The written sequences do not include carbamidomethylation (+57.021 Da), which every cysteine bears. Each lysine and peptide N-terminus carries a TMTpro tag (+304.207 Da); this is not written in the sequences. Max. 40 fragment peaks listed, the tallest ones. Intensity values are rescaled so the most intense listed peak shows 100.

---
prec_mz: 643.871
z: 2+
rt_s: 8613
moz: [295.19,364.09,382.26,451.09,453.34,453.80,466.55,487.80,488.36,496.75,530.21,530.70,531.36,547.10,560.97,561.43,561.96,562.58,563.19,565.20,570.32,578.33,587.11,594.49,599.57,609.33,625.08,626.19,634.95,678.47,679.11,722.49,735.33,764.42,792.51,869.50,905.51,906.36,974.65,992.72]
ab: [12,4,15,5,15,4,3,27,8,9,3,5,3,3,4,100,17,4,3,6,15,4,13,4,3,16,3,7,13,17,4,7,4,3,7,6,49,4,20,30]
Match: LFIGGLSFE
Reliability: secure, 99%
Runners-up: none in contention
Mods: only the fixed ones
Monoisotopic mass: 1285.7243 Da
Intensity explained: 41%
Bond coverage: 6 of 8
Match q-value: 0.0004
Measured neutral mass: 1285.727 Da
Cleavage: one end was not made by the enzyme
Order taken from the database: F8-E9
Peak annotations:
y(2): 295.19
y(3): 382.26
y(6): 609.33
precursor-H2O^2+: 634.95
b(3): 678.47
y(7): 722.49
b(5): 792.51
y(8): 869.50
b(6): 905.51
b(6) isotope: 906.36
b(7)-H2O: 974.65
b(7): 992.72

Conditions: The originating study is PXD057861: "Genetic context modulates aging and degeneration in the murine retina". The analysed material came from Mus musculus. Sample conditions: material: retina; mixed conditions: nine mouse strains at 4, 12 and 18 months, both sexes, plus pooled carrier channel. The digest was prepared with trypsin. How were the spectra acquired? On Orbitrap Eclipse, using CID. Low-resolution MS/MS; allow 0.5 m/z on fragment masses.